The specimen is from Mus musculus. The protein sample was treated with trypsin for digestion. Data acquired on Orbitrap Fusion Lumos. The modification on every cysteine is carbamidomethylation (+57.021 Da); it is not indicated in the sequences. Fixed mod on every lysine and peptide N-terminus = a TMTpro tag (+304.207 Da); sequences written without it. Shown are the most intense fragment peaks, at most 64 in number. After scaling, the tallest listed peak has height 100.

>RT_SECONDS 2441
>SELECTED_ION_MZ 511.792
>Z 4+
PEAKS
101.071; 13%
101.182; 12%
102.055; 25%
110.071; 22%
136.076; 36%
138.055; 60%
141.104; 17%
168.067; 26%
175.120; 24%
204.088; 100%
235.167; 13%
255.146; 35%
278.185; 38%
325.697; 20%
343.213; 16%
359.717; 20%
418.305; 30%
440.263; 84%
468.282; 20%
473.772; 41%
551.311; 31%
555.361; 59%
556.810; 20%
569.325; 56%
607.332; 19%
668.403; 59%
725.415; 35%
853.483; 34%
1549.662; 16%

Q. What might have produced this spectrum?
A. IHYLDTTTLIEPAPR (near certain)

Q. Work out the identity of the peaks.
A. E immonium = 102.06, H immonium = 110.07, Y immonium = 136.08, y1 = 175.12, y2-NH3 = 255.15, b2++ = 278.19, y3 = 343.21, b3++ = 359.72, b1 = 418.31, y4 = 440.26, b5++ = 473.77, b2 = 555.36, y11++ = 607.33

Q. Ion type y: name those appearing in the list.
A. y1, y3, y4 and y11.

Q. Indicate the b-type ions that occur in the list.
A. b1, b2, b3 and b5.

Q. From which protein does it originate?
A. Crk-like protein (Crkl, P47941), residues 90 to 104.

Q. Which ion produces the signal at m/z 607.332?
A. mz=607.332; ion=y11++; description=the last 11 residues (DTTTLIEPAPR), charge 2+